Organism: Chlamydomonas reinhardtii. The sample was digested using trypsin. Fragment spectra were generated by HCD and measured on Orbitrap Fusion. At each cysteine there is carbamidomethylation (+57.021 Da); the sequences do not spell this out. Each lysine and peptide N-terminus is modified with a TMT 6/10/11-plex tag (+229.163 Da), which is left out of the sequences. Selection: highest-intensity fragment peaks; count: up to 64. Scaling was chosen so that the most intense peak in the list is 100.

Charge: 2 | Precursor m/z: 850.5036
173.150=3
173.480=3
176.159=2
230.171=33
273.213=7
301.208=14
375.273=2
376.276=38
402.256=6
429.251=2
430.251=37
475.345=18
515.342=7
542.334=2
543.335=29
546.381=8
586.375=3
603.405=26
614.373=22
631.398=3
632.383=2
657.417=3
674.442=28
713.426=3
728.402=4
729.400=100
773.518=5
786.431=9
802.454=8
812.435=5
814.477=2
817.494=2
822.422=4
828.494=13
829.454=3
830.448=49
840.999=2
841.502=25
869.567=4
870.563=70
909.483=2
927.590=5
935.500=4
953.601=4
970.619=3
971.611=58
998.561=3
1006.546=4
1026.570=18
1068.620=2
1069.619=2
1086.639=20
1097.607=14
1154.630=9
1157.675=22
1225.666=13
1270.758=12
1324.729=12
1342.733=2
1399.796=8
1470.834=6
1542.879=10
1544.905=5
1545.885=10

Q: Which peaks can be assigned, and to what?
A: cleaved tag 230.171 | a1 273.213 | b1 301.208 | y1 376.276 | a2 402.256 | b2 430.251 | y2 475.345 | a3 515.342 | b3 543.335 | y3 546.381 | y4-NH3 586.375 | y4 603.405 | b4 614.373 | y5-NH3 657.417 | y5 674.442 | b5 729.400 | y6 773.518 | a6 802.454 | b6-H2O 812.435 | b6 830.448 | precursor-H2O++ 841.502 | y7 870.563 | b7-H2O 909.483 | y8-H2O 953.601 | y8 971.611 | b8 1026.570 | y9-H2O 1068.620 | y9-NH3 1069.619 | y9 1086.639 | b9 1097.607 | b10 1154.630 | y10 1157.675 | b11 1225.666 | y11 1270.758 | b12 1324.729 | y12 1399.796

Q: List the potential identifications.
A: AELADTPVAGAVK, probability 99%

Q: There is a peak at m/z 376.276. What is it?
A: The peak at m/z 376.276 is y1: the last residue (K), charge 1+.

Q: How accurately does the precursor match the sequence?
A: Calculation gives m/z 850.5034, hence an error of +0.3 ppm.